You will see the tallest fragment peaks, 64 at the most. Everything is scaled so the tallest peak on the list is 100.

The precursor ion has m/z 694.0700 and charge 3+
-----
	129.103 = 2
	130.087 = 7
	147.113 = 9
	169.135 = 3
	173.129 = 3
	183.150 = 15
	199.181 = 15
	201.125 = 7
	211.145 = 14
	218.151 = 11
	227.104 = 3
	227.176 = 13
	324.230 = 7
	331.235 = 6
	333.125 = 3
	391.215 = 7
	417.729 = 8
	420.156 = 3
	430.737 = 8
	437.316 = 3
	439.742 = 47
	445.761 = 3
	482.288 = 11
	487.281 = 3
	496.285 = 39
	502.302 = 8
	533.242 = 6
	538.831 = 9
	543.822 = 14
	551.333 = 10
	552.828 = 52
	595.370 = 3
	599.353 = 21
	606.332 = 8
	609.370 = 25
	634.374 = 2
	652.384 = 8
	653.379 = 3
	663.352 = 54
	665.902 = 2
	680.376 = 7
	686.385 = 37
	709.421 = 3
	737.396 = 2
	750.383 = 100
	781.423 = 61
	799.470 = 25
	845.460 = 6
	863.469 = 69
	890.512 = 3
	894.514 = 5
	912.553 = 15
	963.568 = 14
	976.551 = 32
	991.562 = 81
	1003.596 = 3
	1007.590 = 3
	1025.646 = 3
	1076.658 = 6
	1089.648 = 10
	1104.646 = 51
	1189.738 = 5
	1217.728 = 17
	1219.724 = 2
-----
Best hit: TPRPVTEPLLLLSGM[+15.9949]QLAK [0.99]
Theoretical neutral mass: 2079.1762 Da; Precursor error: +5.8 ppm; Organism: Homo sapiens; Order taken from the database: T1-V5, M15-Q16
Ion assignments: {"750.383": "y7", "991.562": "b9", "863.469": "y8", "781.423": "b7", "663.352": "y6", "552.828": "b10^2", "1104.646": "b10", "439.742": "b8^2", "496.285": "b9^2", "686.385": "y7-CH4SO", "976.551": "y9", "609.370": "b11^2", "799.470": "y8-CH4SO", "599.353": "y6-CH4SO", "1217.728": "b11", "912.553": "y9-CH4SO", "183.150": "internal-PL-CO", "199.181": "internal-LL-CO", "543.822": "b10-H2O^2", "211.145": "internal-PL", "963.568": "a9", "227.176": "internal-LL", "218.151": "y2", "551.333": "b5", "147.113": "y1", "430.737": "b8-H2O^2", "652.384": "b6", "606.332": "y5", "680.376": "internal-PRPVTE", "201.125": "y2-NH3", "324.230": "internal-PLL", "391.215": "b7^2", "130.087": "y1-NH3", "331.235": "y3", "845.460": "y8-H2O", "1189.738": "a11", "333.125": "internal-GM[+15.9949]Q", "709.421": "b13^2", "227.104": "internal-EP", "437.316": "internal-PLLL", "487.281": "b9-H2O^2", "420.156": "internal-SGM[+15.9949]Q", "1025.646": "y10-CH4SO", "634.374": "b6-H2O", "129.103": "y1-H2O"}

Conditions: Source species: Homo sapiens. The enzyme used for digestion was trypsin. Note that fragmentation was by HCD.